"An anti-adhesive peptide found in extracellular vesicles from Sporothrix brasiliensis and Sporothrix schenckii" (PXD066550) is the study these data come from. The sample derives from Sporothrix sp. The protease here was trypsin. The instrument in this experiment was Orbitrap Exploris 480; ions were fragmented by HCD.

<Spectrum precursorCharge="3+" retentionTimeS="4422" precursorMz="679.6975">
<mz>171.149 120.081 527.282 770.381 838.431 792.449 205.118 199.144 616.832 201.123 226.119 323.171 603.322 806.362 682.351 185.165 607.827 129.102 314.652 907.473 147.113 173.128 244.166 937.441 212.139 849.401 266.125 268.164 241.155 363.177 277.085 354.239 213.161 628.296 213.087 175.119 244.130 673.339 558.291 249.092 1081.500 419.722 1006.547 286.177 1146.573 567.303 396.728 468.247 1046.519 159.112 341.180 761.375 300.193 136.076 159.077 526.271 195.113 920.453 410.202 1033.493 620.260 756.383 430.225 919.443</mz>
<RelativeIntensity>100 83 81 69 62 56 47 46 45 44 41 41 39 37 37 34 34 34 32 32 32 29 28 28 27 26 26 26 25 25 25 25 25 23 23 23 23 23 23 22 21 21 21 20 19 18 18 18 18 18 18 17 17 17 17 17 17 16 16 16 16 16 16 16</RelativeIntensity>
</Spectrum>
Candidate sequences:
1. VVSLVPTSAHTGEGVPDMLK 90%
Modified residues: none
Elemental formula: C89H149N23O29S
Monoisotopic mass: 2036.0612 Da
Precursor mass error: +4.6 ppm
Share of listed intensity explained: 21%
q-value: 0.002
Order not fixed by the main ion series: L4-V5, P6-H10, T11-V15, P16-L19
Labelled peaks:
147.11 → y(1)
603.32 → y(5)
1046.52 → y(10)
770.38 → y(15)^2+
199.14 → b(2)
286.18 → b(3)
129.10 → y(1)-H2O
761.38 → y(15)-H2O^2+
268.16 → b(3)-H2O
171.15 → a(2)